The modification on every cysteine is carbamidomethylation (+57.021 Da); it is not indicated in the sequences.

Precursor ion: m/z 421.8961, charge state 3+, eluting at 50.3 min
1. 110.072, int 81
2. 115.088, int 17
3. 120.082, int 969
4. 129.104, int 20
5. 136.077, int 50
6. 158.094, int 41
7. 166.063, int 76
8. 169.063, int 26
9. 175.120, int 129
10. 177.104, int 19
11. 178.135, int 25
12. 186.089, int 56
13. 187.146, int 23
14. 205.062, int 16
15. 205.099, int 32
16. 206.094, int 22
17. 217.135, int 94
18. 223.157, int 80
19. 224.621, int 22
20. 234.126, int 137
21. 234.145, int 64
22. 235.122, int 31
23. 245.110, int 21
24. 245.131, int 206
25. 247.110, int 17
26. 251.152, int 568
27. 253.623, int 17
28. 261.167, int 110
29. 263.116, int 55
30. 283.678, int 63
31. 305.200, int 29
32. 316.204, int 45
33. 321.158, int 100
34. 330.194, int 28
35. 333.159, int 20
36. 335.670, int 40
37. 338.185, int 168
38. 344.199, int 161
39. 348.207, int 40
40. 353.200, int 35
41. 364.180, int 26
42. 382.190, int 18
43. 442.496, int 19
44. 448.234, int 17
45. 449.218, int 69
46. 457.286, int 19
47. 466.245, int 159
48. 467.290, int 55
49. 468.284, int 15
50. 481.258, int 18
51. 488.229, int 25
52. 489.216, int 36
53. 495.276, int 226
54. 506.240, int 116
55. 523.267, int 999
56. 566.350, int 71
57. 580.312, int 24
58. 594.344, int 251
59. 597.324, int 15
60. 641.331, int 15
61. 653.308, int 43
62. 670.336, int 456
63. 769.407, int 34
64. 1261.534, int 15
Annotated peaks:
- y1, 175.120
- y2, 338.185
- y3, 466.245
- y4, 523.267
- y5, 670.336
- y5²⁺, 335.670
- y6, 769.407
- b2, 251.152
- b3, 348.207
- b4, 495.276
- b5, 594.344
- y1-NH3, 158.094
- y2-NH3, 321.158
- y3-H2O, 448.234
- y3-NH3, 449.218
- y4-NH3, 506.240
- y4-NH3²⁺, 253.623
- y5-NH3, 653.308
- b3-H2O, 330.194
- a2, 223.157
- a5, 566.350
- int(FG-CO), 177.104
- int(GQ), 186.089
- int(FG), 205.099
- int(PF-CO), 217.135
- int(HP), 235.122
- int(PF), 245.131
- int(FGQ), 333.159
- int(PFV), 344.199
- int(HPF), 382.190
- int(HPFV), 481.258
- Imm-H, 110.072
- Imm-F, 120.082
- Imm-Y, 136.077
Interpretation: LHPFVFGQYR
How sure: very strong
Modified residues: none | Calculated monoisotopic mass: 1262.6560 Da | Neutral mass: 1262.666 Da

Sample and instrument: The sample was taken from Homo sapiens. The technique used to fragment the peptides was HCD.